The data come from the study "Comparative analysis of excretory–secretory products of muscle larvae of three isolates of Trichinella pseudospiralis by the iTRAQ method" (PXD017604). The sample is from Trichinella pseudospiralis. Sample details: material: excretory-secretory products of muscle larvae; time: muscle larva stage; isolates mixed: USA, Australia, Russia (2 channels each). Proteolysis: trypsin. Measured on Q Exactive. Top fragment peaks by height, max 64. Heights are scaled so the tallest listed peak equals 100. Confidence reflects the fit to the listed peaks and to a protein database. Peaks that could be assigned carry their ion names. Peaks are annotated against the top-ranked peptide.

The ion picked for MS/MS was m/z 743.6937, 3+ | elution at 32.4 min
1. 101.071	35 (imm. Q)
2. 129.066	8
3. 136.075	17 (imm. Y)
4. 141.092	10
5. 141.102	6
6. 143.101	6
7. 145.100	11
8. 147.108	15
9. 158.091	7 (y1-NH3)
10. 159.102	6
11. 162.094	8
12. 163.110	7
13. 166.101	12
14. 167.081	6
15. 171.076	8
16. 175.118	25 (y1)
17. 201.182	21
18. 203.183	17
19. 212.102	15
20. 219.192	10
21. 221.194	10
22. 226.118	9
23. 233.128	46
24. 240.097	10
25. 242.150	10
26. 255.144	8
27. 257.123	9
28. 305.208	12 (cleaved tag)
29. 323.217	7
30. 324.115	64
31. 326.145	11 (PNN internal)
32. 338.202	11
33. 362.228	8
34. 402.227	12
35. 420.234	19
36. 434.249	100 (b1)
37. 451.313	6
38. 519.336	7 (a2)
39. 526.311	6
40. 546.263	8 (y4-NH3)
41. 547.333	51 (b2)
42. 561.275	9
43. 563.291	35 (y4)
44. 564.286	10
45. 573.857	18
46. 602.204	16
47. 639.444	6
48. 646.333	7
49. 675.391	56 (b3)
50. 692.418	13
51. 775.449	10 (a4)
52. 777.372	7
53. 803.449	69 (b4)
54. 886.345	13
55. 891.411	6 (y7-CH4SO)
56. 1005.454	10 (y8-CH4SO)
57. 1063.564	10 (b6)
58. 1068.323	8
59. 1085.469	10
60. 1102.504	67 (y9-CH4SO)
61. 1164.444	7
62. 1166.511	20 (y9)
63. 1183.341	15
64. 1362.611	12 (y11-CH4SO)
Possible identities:
* [+304.2054]-EIQQPYPNNM[+15.9949]MPQYR | 0.55
* [+304.2054]-EIQQPYPNNMM[+15.9949]PQYR | 0.45